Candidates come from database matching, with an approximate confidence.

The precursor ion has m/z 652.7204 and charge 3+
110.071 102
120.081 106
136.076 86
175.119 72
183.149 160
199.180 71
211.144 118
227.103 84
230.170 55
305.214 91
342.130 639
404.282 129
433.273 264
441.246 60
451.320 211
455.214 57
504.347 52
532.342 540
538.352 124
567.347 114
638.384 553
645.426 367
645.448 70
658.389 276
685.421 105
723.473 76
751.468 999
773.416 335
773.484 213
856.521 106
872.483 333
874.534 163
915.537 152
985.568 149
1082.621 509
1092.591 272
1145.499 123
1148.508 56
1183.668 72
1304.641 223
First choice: [+304.2071]-QVIQTPLVDSLPVSR
Confidence in the match: confident, 99%
Theoretical neutral mass: 1955.1376 Da | Error: +0.9 ppm | Share of listed intensity explained: 47% | Bonds covered: 10 of 14 | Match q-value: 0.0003 | Protein match: SET binding factor 1 (Sbf1, M0RAP5) | Position in protein: 194-208 | Protein's organism: Rattus norvegicus | Precursor neutral mass: 1955.139 Da | Stretches of unproven order: S10-S14
Ion assignments:
175.119 → y1 +R
658.389 → y6
773.416 → y7 +D
872.483 → y8 +V
985.568 → y9 +L
1082.621 → y10 +P
1183.668 → y11 +T
433.273 → b1 +[+304.2071]-Q
532.342 → b2 +V
645.426 → b3 +I
773.484 → b4 +Q
874.534 → b5 +T
441.246 → y4-NH3
856.521 → b5-H2O
504.347 → a2
183.149 → int PL-CO
211.144 → int PL
305.214 → intact tag

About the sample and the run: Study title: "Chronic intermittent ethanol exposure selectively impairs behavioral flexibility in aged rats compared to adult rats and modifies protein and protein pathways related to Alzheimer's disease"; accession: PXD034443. Taxonomy: Rattus norvegicus. Recorded for this sample: material: hippocampus; time: aged (70 weeks old at start); tmt mix: ethanol gavage and water gavage rats; fraction: 8. Proteolysis was carried out with trypsin. Recorded on Q Exactive HF.